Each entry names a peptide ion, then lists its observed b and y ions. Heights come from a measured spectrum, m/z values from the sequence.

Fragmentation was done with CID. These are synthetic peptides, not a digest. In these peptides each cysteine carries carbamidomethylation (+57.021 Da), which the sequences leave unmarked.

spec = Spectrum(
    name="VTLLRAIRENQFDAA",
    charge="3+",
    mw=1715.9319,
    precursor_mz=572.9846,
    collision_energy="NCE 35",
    peaks=[
    (1290.655, 0.1, "y11"),
    (1134.554, 0.1, "y10"),
    (1063.517, 0.1, "y9"),
    (1052.657, 0.1, "b9"),
    (950.433, 0.3, "y8"),
    (923.615, 0.1, "b8"),
    (814.449, 100.0, "b14++"),
    (809.439, 3.6, "y14++"),
    (794.332, 0.9, "y7"),
    (778.931, 75.1, "b13++"),
    (767.514, 0.2, "b7"),
    (758.915, 24.5, "y13++"),
    (721.417, 17.7, "b12++"),
    (702.373, 3.7, "y12++"),
    (665.289, 0.2, "y6"),
    (654.430, 0.3, "b6"),
    (647.883, 25.2, "b11++"),
    (645.831, 1.5, "y11++"),
    (583.854, 3.3, "b10++"),
    (567.781, 0.1, "y10++"),
    (532.262, 0.6, "y9++"),
    (526.832, 1.8, "b9++"),
    (475.720, 0.3, "y8++"),
    (462.311, 4.5, "b8++"),
    (427.292, 0.8, "b4"),
    (423.187, 3.1, "y4"),
    (384.261, 1.0, "b7++"),
    (327.719, 0.4, "b6++"),
    (314.207, 0.4, "b3"),
    (292.200, 0.2, "b5++"),
    (276.119, 2.0, "y3"),
    (201.123, 3.5, "b2"),
    (161.092, 0.3, "y2")
]
)

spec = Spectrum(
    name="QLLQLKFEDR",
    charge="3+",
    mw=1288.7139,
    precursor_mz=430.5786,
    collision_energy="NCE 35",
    peaks=[
    (1048.579, 0.1, "y8"),
    (807.436, 0.3, "y6"),
    (724.472, 0.2, "b6"),
    (694.352, 1.3, "y5"),
    (596.377, 0.7, "b5"),
    (581.335, 9.8, "y9++"),
    (566.257, 31.6, "y4"),
    (558.308, 7.8, "b9++"),
    (524.793, 43.7, "y8++"),
    (500.795, 3.9, "b8++"),
    (483.293, 1.5, "b4"),
    (468.251, 42.6, "y7++"),
    (436.274, 0.3, "b7++"),
    (419.188, 22.7, "y3"),
    (404.222, 100.0, "y6++"),
    (362.739, 1.4, "b6++"),
    (355.234, 7.5, "b3"),
    (347.680, 41.7, "y5++"),
    (290.146, 14.8, "y2"),
    (283.632, 14.4, "y4++"),
    (242.150, 14.7, "b2"),
    (210.098, 0.6, "y3++"),
    (175.119, 8.6, "y1")
]
)

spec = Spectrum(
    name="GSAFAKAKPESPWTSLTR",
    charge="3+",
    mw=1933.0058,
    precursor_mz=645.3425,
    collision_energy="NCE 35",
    peaks=[
    (1372.722, 1.4, "y12"),
    (1301.685, 0.8, "y11"),
    (1173.590, 25.2, "y10"),
    (1171.611, 0.1, "b12"),
    (1076.537, 7.0, "y9"),
    (1074.558, 22.1, "b11"),
    (987.526, 9.4, "b10"),
    (947.495, 37.1, "y8"),
    (895.483, 19.2, "y16++"),
    (880.454, 4.7, "b17++"),
    (860.462, 100.0, "y7"),
    (859.965, 34.4, "y15++"),
    (858.483, 3.2, "b9"),
    (786.431, 94.2, "y14++"),
    (773.388, 5.5, "b15++"),
    (763.410, 27.9, "y6"),
    (761.430, 20.8, "b8"),
    (750.912, 57.8, "y13++"),
    (729.872, 3.5, "b14++"),
    (686.865, 26.1, "y12++"),
    (679.349, 5.0, "b13++"),
    (651.346, 4.1, "y11++"),
    (633.336, 74.4, "b7"),
    (587.299, 29.1, "y10++"),
    (586.309, 5.9, "b12++"),
    (577.330, 52.1, "y5"),
    (562.298, 5.1, "b6"),
    (537.783, 6.9, "b11++"),
    (494.267, 5.6, "b10++"),
    (476.283, 20.7, "y4"),
    (474.251, 9.7, "y8++"),
    (434.203, 8.3, "b5"),
    (430.735, 43.8, "y7++"),
    (429.745, 5.6, "b9++"),
    (389.251, 7.8, "y3"),
    (382.208, 1.4, "y6++"),
    (381.219, 0.6, "b8++"),
    (363.166, 6.0, "b4"),
    (317.171, 1.8, "b7++"),
    (281.653, 0.4, "b6++"),
    (276.167, 3.0, "y2"),
    (216.098, 2.9, "b3"),
    (195.129, 0.1, "y3++")
]
)

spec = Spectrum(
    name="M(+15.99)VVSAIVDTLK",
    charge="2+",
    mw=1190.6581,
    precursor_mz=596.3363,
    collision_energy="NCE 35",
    peaks=[
    (1045.560, 6.1, "b10"),
    (1044.630, 6.6, "y10"),
    (945.562, 90.6, "y9"),
    (932.476, 2.8, "b9"),
    (846.493, 100.0, "y8"),
    (831.428, 3.5, "b8"),
    (759.461, 22.2, "y7"),
    (716.401, 6.2, "b7"),
    (688.424, 29.0, "y6"),
    (617.333, 8.7, "b6"),
    (575.340, 21.4, "y5"),
    (504.249, 6.8, "b5"),
    (476.271, 15.4, "y4"),
    (473.284, 1.9, "y9++"),
    (433.212, 7.5, "b4"),
    (380.234, 0.4, "y7++"),
    (361.245, 5.1, "y3"),
    (346.180, 50.9, "b3"),
    (288.174, 3.7, "y5++"),
    (260.197, 2.2, "y2"),
    (247.111, 23.8, "b2")
]
)

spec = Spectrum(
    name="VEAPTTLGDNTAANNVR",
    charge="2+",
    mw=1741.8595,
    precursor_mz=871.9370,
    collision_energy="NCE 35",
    peaks=[
    (1568.755, 3.0, "b16"),
    (1514.756, 1.2, "y15"),
    (1469.687, 1.2, "b15"),
    (1443.719, 4.9, "y14"),
    (1355.644, 1.8, "b14"),
    (1346.666, 1.5, "y13"),
    (1245.618, 8.3, "y12"),
    (1241.601, 3.7, "b13"),
    (1170.564, 4.7, "b12"),
    (1144.571, 14.8, "y11"),
    (1099.527, 3.0, "b11"),
    (1031.486, 60.3, "y10"),
    (998.479, 2.2, "b10"),
    (974.465, 7.3, "y9"),
    (884.436, 1.9, "b9"),
    (859.438, 8.4, "y8"),
    (822.403, 0.8, "y16++"),
    (769.409, 2.3, "b8"),
    (757.882, 61.6, "y15++"),
    (745.395, 4.0, "y7"),
    (722.363, 100.0, "y14++"),
    (712.388, 19.0, "b7"),
    (673.837, 0.7, "y13++"),
    (644.347, 8.5, "y6"),
    (623.313, 1.2, "y12++"),
    (599.304, 3.7, "b6"),
    (573.310, 13.4, "y5"),
    (502.273, 8.7, "y4"),
    (498.256, 1.5, "b5"),
    (397.208, 0.3, "b4"),
    (388.230, 2.9, "y3"),
    (300.155, 1.8, "b3"),
    (274.187, 1.0, "y2")
]
)

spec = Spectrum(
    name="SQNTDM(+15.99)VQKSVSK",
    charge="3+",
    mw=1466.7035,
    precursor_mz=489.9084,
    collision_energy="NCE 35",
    peaks=[
    (1037.530, 0.1, "y9"),
    (922.503, 0.1, "y8"),
    (920.378, 0.1, "b8"),
    (775.467, 0.1, "y7"),
    (693.251, 0.1, "b6"),
    (690.843, 0.4, "y12++"),
    (676.399, 0.2, "y6"),
    (661.306, 0.5, "b12++"),
    (626.814, 100.0, "y11++"),
    (617.790, 11.5, "b11++"),
    (569.792, 11.0, "y10++"),
    (568.256, 0.1, "b10++"),
    (548.340, 0.2, "y5"),
    (546.215, 0.4, "b5"),
    (524.740, 0.1, "b9++"),
    (519.268, 3.1, "y9++"),
    (461.755, 2.1, "y8++"),
    (431.188, 0.6, "b4"),
    (420.245, 0.3, "y4"),
    (388.237, 0.2, "y7++"),
    (338.703, 0.1, "y6++"),
    (333.213, 0.1, "y3"),
    (330.141, 0.5, "b3"),
    (274.674, 0.1, "y5++"),
    (234.145, 0.3, "y2"),
    (216.098, 10.9, "b2"),
    (147.113, 0.1, "y1")
]
)

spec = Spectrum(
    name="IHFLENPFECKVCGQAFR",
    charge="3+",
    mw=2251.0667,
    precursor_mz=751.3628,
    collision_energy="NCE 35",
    peaks=[
    (1674.777, 0.4, "b13"),
    (1612.736, 0.3, "y13"),
    (1514.746, 0.1, "b12"),
    (1498.693, 1.7, "y12"),
    (1415.678, 1.3, "b11"),
    (1287.583, 2.3, "b10"),
    (1254.572, 3.3, "y10"),
    (1127.552, 8.3, "b9"),
    (1125.529, 5.8, "y9"),
    (1069.999, 4.1, "y17++"),
    (1039.485, 9.8, "b17++"),
    (998.509, 8.8, "b8"),
    (965.951, 11.3, "b16++"),
    (965.499, 11.3, "y8"),
    (930.432, 10.9, "b15++"),
    (927.935, 100.0, "y15++"),
    (871.393, 42.6, "y14++"),
    (866.403, 11.3, "b14++"),
    (851.441, 11.2, "b7"),
    (837.892, 25.2, "b13++"),
    (837.404, 25.2, "y7"),
    (806.872, 28.7, "y13++"),
    (757.877, 4.7, "b12++"),
    (754.388, 2.2, "b6"),
    (738.335, 52.9, "y6"),
    (708.342, 25.7, "b11++"),
    (701.324, 12.5, "y11++"),
    (644.295, 7.2, "b10++"),
    (640.345, 14.2, "b5"),
    (627.790, 3.4, "y10++"),
    (578.305, 11.6, "y5"),
    (564.280, 7.4, "b9++"),
    (563.268, 19.2, "y9++"),
    (521.283, 4.3, "y4"),
    (511.303, 5.3, "b4"),
    (483.253, 6.7, "y8++"),
    (426.224, 3.3, "b7++"),
    (419.205, 2.9, "y7++"),
    (398.219, 30.5, "b3"),
    (393.224, 4.2, "y3"),
    (322.187, 3.5, "y2"),
    (261.145, 1.4, "y4++"),
    (256.155, 0.3, "b4++"),
    (251.150, 21.9, "b2")
]
)

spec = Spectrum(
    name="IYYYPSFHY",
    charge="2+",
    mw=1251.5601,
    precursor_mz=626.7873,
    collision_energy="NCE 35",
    peaks=[
    (1139.483, 4.3, "y8"),
    (1071.493, 1.0, "b8"),
    (976.420, 100.0, "y7"),
    (934.435, 0.5, "b7"),
    (813.357, 34.9, "y6"),
    (787.366, 0.2, "b6"),
    (700.334, 2.3, "b5"),
    (650.293, 66.7, "y5"),
    (603.281, 21.4, "b4"),
    (570.245, 6.0, "y8++"),
    (553.241, 4.3, "y4"),
    (536.250, 3.5, "b8++"),
    (488.714, 3.0, "y7++"),
    (466.208, 1.0, "y3"),
    (440.218, 26.9, "b3"),
    (407.182, 0.3, "y6++"),
    (325.650, 0.8, "y5++"),
    (319.140, 1.0, "y2"),
    (277.155, 35.1, "b2"),
    (277.124, 35.1, "y4++"),
    (182.081, 0.6, "y1")
]
)

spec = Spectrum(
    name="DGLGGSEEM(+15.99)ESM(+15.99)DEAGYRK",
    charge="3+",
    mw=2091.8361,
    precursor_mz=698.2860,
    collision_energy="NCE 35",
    peaks=[
    (1627.573, 0.1, "b16"),
    (1499.515, 0.1, "b14"),
    (1370.472, 0.2, "b13"),
    (1072.473, 0.2, "y9"),
    (1021.378, 0.6, "b10"),
    (985.441, 0.7, "y8"),
    (973.873, 1.5, "b18++"),
    (960.901, 9.6, "y17++"),
    (892.335, 0.6, "b9"),
    (875.848, 100.0, "y15++"),
    (847.338, 34.0, "y14++"),
    (838.405, 1.7, "y7"),
    (803.822, 25.2, "y13++"),
    (745.300, 1.3, "b8"),
    (739.300, 14.5, "y12++"),
    (723.378, 1.7, "y6"),
    (674.779, 6.3, "y11++"),
    (616.257, 1.4, "b7"),
    (601.261, 2.2, "y10++"),
    (594.336, 1.0, "y5"),
    (536.740, 3.2, "y9++"),
    (523.299, 0.8, "y4"),
    (493.224, 0.6, "y8++"),
    (487.215, 1.6, "b6"),
    (466.277, 0.2, "y3"),
    (419.706, 0.7, "y7++"),
    (400.183, 2.5, "b5"),
    (362.193, 1.5, "y6++"),
    (343.161, 7.3, "b4"),
    (303.214, 0.5, "y2"),
    (286.140, 13.6, "b3")
]
)

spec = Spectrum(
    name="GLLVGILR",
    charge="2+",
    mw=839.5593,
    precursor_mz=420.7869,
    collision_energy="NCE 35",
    peaks=[
    (783.545, 0.1, "y7"),
    (670.461, 36.3, "y6"),
    (666.455, 5.9, "b7"),
    (557.377, 67.1, "y5"),
    (553.371, 7.2, "b6"),
    (458.309, 100.0, "y4"),
    (440.287, 8.5, "b5"),
    (401.287, 11.2, "y3"),
    (392.276, 0.5, "y7++"),
    (383.265, 63.2, "b4"),
    (335.734, 39.9, "y6++"),
    (288.203, 9.2, "y2"),
    (284.197, 45.7, "b3"),
    (229.658, 0.1, "y4++"),
    (175.119, 3.3, "y1"),
    (171.113, 13.1, "b2")
]
)